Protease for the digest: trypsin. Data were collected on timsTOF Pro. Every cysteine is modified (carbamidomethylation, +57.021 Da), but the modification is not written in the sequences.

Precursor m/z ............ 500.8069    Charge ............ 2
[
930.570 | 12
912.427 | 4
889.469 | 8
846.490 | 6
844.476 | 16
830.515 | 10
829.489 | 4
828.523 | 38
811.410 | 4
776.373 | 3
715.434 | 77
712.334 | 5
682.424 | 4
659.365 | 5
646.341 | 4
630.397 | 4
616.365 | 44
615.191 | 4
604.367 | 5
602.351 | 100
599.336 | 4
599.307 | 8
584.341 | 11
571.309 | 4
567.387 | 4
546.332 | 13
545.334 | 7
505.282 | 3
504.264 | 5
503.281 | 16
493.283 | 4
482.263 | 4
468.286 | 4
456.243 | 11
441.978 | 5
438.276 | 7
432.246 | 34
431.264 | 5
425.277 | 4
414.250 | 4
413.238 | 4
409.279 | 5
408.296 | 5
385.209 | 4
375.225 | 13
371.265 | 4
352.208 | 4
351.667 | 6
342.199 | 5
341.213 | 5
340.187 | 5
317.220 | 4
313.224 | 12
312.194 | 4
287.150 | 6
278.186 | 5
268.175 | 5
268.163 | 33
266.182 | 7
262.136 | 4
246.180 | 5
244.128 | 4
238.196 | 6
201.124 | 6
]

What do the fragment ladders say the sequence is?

Given a precursor m/z of 500.8069 and a charge of 2+, the neutral mass equals 999.599 Da.

y series from the C-terminal end, starting value H2O + H+ (19.018):
y2 262.136: +243.118 = possibly D + K, or G + W, or R + S
y3 375.225: +113.089 = L/I
y4 432.246: +57.021 = G
y5 545.334: +113.088 = L/I
y6 602.351: +57.017 = G
y7 715.434: +113.083 = L/I
y8 828.523: +113.089 = L/I
MH+ - last y ion: 172.08 = possibly A + T

These singly charged ions give only part of the sequence: [172.08]LLGLGL[243.118]. L stands for leucine or isoleucine, which have the same mass.

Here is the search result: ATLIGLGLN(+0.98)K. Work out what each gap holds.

- AT: calculated 172.085, observed 172.08
- N(+0.98)K: calculated 243.122, observed 243.118
Total: 999.596 Da calculated, 999.599 Da from the precursor.

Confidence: 0.98
Fragment assignments:
244.13	y2-H2O
262.14	y2
268.16	b3-H2O
375.23	y3
432.25	y4
438.28	b5-H2O
545.33	y5
602.35	y6
715.43	y7
828.52	y8